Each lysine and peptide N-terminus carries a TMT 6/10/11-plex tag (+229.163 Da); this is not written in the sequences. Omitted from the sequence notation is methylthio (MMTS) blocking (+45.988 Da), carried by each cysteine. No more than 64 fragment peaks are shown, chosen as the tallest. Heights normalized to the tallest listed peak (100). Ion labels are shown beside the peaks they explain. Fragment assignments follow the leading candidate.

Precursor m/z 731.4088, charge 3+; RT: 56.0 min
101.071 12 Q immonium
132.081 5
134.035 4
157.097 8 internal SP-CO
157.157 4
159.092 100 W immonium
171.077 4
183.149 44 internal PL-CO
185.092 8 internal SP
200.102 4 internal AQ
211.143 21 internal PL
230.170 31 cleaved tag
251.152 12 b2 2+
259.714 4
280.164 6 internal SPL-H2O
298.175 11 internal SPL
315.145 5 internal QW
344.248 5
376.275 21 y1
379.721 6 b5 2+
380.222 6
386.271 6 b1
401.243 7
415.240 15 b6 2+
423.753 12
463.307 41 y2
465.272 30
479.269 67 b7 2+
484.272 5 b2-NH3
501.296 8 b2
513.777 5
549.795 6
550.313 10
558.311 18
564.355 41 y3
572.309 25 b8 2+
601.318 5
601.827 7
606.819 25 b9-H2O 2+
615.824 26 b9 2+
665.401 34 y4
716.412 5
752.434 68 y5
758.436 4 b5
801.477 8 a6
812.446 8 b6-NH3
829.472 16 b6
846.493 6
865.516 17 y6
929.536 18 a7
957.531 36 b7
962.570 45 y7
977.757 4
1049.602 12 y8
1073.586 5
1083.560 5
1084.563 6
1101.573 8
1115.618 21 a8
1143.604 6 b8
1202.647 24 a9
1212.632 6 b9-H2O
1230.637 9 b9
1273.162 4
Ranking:
1) RDVASAQWSPLSTTSK, probability 0.99
Mods: only the fixed ones; Formula: C90[13C]8H160N24[15N]2O30; Mass error: +2.0 ppm; Matched intensity: 83%; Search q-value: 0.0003; From protein: Titin (A0A5F9CAU8); Position in protein: 126-141; Protein's organism: Oryctolagus cuniculus; Precursor neutral mass: 2191.205 Da; Stretches of unproven order: V3-S5

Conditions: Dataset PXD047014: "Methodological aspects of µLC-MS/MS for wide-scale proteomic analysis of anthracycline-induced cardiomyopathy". The sample is from Oryctolagus cuniculus. The protease used was trypsin. Data were collected with HCD fragmentation on Q Exactive.